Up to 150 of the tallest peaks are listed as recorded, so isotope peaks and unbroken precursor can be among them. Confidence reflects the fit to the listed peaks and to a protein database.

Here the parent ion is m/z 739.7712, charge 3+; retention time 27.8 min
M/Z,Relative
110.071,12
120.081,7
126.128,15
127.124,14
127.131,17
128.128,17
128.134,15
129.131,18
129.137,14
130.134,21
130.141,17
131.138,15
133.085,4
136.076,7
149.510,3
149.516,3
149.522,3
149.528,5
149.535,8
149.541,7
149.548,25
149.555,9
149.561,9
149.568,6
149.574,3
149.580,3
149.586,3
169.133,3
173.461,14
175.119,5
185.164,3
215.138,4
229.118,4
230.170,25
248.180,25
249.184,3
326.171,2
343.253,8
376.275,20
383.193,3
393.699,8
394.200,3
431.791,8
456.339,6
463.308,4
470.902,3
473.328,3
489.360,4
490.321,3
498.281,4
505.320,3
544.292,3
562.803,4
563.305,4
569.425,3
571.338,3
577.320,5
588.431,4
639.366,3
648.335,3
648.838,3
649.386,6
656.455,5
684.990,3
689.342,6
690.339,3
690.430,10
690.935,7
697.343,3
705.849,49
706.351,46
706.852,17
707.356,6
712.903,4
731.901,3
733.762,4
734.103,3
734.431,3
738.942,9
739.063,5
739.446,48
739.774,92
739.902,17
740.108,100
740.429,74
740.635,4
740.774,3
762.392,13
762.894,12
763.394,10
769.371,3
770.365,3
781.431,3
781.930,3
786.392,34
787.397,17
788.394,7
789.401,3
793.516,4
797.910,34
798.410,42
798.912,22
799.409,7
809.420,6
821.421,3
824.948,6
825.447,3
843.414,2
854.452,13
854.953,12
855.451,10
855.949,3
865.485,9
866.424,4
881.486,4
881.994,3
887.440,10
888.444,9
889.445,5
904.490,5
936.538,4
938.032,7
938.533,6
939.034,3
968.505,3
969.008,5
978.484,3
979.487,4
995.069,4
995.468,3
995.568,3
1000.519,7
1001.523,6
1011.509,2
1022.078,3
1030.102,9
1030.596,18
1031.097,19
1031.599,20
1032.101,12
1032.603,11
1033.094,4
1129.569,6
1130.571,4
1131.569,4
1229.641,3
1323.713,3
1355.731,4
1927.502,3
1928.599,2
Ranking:
  [TMT6plex]-ILLSHFNWDK[TMT6plex]EK[TMT6plex] [0.99]
Molecular formula: C96[13C]12H168N21[15N]3O25
Intensity explained: 34%
Backbone bonds with an ion: 9 of 11
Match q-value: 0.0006
Organism: Homo sapiens
Precursor neutral mass: 2216.292 Da
Order not fixed by the main ion series: N7-D9
Explained peaks: 110.071 (imm(H)) | 120.081 (imm(F)) | 126.128 (reporter) | 127.124 (reporter) | 127.131 (reporter) | 128.128 (reporter) | 128.134 (reporter) | 129.131 (reporter) | 129.137 (reporter) | 130.134 (reporter) | 130.141 (reporter) | 131.138 (reporter) | 230.170 (whole tag) | 343.253 (b1+) | 376.275 (y1+) | 431.791 (y3++) | 456.339 (b2+) | 505.320 (y2+) | 569.425 (b3+) | 639.366 (y6++) | 656.455 (b4+) | 712.903 (y7++) | 733.762 (prec-H2O+++) | 734.103 (prec-H2O+++ iso1) | 734.431 (prec-H2O+++ iso2) | 739.774 (prec+++) | 740.108 (prec+++ iso1) | 781.431 (y8++) | 781.930 (y8++ iso1) | 793.516 (b5+) | 824.948 (y9++) | 825.447 (y9++ iso1) | 881.486 (y10++) | 881.994 (y10++ iso1) | 938.032 (y11++) | 938.533 (y11++ iso1) | 939.034 (y11++ iso2) | 1355.731 (b9+)

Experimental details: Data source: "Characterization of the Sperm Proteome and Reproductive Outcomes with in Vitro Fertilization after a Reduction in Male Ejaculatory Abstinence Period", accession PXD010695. Species: Homo sapiens. Enzyme used for proteolysis: trypsin. Measured on Orbitrap Fusion (HCD).